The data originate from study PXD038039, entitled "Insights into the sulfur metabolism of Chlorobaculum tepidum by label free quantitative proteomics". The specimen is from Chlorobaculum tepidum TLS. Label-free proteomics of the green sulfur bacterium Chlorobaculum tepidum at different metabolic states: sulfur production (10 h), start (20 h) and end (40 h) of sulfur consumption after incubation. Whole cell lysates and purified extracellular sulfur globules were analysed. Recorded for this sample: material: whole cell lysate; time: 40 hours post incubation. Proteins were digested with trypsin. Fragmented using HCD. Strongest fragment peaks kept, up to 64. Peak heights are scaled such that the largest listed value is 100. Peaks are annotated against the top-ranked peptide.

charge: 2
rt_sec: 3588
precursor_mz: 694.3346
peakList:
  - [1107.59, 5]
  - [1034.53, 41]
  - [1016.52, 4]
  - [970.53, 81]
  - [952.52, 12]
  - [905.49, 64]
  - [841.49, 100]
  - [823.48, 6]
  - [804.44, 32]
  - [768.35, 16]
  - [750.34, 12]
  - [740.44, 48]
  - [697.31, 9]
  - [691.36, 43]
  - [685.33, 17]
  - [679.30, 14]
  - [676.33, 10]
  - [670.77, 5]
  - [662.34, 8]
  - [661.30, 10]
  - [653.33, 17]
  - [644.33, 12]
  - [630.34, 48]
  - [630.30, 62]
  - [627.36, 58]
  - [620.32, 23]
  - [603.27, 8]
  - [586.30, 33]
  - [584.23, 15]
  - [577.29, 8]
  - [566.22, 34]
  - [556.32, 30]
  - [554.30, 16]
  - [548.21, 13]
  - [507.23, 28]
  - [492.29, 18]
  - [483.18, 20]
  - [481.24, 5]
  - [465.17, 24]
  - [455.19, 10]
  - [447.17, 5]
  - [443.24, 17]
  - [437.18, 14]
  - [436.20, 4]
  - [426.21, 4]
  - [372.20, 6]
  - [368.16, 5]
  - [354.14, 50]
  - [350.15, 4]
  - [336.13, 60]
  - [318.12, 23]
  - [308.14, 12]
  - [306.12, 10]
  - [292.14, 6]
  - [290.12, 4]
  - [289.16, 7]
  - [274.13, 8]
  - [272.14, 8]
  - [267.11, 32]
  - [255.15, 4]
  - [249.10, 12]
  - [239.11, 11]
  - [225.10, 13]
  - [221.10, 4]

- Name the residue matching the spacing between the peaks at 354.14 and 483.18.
  Here the gap is 129.04, a match for glutamate (E) with its residue mass of 129.04.

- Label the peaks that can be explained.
  289.16 y2 +NR, 436.20 y3 +M[Oxidation], 507.23 y4 +A, 620.32 y5 +I, 691.36 y6 +A, 804.44 y7 +L, 905.49 y8 +T, 1034.53 y9 +E, 586.30 y10²⁺ +H, 354.14 b3 +ESH, 483.18 b4 +E, 584.23 b5 +T, 697.31 b6 +L, 768.35 b7 +A, 272.14 y2-NH3, 372.20 y3-CH4SO, 443.24 y4-CH4SO, 556.32 y5-CH4SO, 627.36 y6-CH4SO, 740.44 y7-CH4SO, 841.49 y8-CH4SO, 970.53 y9-CH4SO, 1016.52 y9-H2O, 1107.59 y10-CH4SO, 554.30 y10-CH4SO²⁺, 577.29 y10-H2O²⁺, 336.13 b3-H2O, 465.17 b4-H2O, 566.22 b5-H2O, 679.30 b6-H2O, 750.34 b7-H2O, 455.19 a4, 662.34 precursor-CH4SO²⁺, 685.33 precursor-H2O²⁺, 225.10 SH internal, 239.11 HE-CO internal, 249.10 HE-H2O internal, 267.11 HE internal, 350.15 HET-H2O internal, 368.16 HET internal, 481.24 HETL internal

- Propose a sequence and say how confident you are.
  1. ESHETLAIAM[Oxidation]NR (99%)

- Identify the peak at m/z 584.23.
  Peak at m/z 584.23, assigned b5: the first 5 residues (ESHET), charge 1+.

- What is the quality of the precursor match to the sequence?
  The theoretical m/z is 694.3354, which gives an error of -1.1 ppm.

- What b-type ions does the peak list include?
  b3, b4, b5, b6 and b7.